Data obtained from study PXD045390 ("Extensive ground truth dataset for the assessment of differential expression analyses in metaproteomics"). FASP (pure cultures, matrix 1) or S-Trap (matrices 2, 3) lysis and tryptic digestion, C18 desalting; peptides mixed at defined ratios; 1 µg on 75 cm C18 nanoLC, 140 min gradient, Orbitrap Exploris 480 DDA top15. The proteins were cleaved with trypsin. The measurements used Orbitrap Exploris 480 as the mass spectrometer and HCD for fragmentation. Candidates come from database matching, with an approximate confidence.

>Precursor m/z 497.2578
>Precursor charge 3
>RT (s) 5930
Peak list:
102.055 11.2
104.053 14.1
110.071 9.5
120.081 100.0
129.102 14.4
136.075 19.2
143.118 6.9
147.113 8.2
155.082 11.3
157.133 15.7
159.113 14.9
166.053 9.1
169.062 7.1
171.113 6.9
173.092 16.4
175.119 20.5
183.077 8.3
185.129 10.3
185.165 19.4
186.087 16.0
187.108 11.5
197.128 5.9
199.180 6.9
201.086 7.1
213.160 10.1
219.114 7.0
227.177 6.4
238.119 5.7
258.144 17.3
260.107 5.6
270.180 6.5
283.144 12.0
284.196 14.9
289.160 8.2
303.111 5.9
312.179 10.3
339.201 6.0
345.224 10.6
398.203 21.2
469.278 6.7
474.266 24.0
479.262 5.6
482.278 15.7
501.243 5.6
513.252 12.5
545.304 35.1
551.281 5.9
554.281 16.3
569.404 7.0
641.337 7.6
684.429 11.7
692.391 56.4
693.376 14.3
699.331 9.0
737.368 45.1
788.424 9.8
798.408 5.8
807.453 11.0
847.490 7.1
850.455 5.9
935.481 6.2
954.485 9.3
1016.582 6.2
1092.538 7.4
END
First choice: GQLVDDAVFAEAVR
Match probability: 0.99
Precursor mass error: -3.8 ppm | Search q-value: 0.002 | Precursor neutral mass: 1488.752 Da | Order taken from the database: G1-Q2, L3-V4, D5-A7, A12-V13
Peak identities: F immonium at 120.08, y5 at 545.30, y4 at 474.27, y1 at 175.12, b2 at 186.09, E immonium at 102.06, y3 at 345.22, b7 at 699.33, y10 at 1092.54, b2-NH3 at 169.06, b8 at 798.41